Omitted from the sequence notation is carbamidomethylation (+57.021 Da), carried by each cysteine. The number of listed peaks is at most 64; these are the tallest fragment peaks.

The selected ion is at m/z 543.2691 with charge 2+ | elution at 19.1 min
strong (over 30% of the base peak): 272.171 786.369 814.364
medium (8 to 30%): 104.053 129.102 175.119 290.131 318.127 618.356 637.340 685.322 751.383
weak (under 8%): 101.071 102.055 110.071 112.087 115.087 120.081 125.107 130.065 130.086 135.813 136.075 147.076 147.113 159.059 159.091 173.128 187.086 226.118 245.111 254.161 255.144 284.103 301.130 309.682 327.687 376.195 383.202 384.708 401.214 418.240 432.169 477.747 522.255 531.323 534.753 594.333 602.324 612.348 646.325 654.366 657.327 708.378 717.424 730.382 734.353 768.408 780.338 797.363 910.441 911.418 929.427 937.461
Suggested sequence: MWNPREPR
Conf.: 99%
Chemical formula: C47H72N16O12S
Matched intensity: 78%
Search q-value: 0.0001
Protein match: Transmembrane protein 143 (TMEM143, Q96AN5)
Position in protein: 57-64
Observed mass: 1084.524 Da
Ion assignments:
102.055: imm(E)
104.053: imm(M)
112.087: imm(R-NH3)
159.091: imm(W)
175.119: y_1
254.161: y_2-H2O
255.144: y_2-NH3
272.171: y_2
290.131: a_2
301.130: int(WN)
318.127: b_2
327.687: y_5++
376.195: y_6-NH3++
383.202: y_3-H2O
384.708: y_6++
401.214: y_3
432.169: b_3
477.747: y_7++
534.753: p-NH3++
637.340: y_5-NH3
654.366: y_5
657.327: a_5
685.322: b_5
751.383: y_6-NH3
768.408: y_6
786.369: a_6
814.364: b_6
911.418: b_7
937.461: y_7-NH3

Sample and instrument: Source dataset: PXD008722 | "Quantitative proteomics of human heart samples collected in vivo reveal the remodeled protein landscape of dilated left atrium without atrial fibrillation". The sample was taken from Homo sapiens. Sample details: material: right atrium biopsy; clinical group: mitral valve regurgitation; fraction: 2. The digest was prepared with trypsin. Acquisition: HCD on Q Exactive.